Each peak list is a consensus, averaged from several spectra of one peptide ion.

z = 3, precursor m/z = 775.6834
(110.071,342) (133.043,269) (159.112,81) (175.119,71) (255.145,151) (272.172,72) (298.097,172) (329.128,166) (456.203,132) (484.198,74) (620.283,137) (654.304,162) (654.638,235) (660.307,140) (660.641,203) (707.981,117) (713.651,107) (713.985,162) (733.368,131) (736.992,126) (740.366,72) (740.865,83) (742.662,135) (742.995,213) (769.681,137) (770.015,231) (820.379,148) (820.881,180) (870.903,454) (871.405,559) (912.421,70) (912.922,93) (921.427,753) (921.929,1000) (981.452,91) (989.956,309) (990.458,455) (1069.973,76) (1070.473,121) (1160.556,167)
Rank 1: VSC[Carbamidomethyl]HTTC[Carbamidomethyl]YRPAC[Carbamidomethyl]VISTC[Carbamidomethyl]PR
Probability: 99%
Modifications: carbamidomethylation on C3, carbamidomethylation on C7, carbamidomethylation on C12 and carbamidomethylation on C17
Elemental formula: C94H153N31O30S4
Calculated mass: 2324.0282 Da
Explained intensity: 92%
Bonds covered: 12 of 18
Taxon: Homo sapiens
Peak assignments:
mz,ion
921.929,y15++ isotope
921.427,y15++
871.405,y14++ isotope
990.458,y16++ isotope
870.903,y14++
110.071,imm H
989.956,y16++
133.043,imm C(cam)
770.015,prec-NH3+++
742.995,y18+++ isotope
660.641,y16+++ isotope
820.881,y13++ isotope
298.097,int(C[Carbamidomethyl]H)
1160.556,y10+
329.128,b3-H2O+
713.985,y17+++ isotope
255.145,y2-NH3+
820.379,y13++
660.307,y16+++
620.283,y5+
769.681,prec-H2O+++
742.662,y18+++
456.203,a4+
733.368,y6+
1070.473,y17++ isotope
713.651,y17+++
912.922,y15-NH3++
981.452,y16-NH3++
740.865,y12++ isotope
159.112,a2+
1069.973,y17++
484.198,b4+
272.172,y2+
740.366,y12++
175.119,y1+
912.421,y15-H2O++

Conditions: Sample species: Homo sapiens. Fragmentation type: HCD.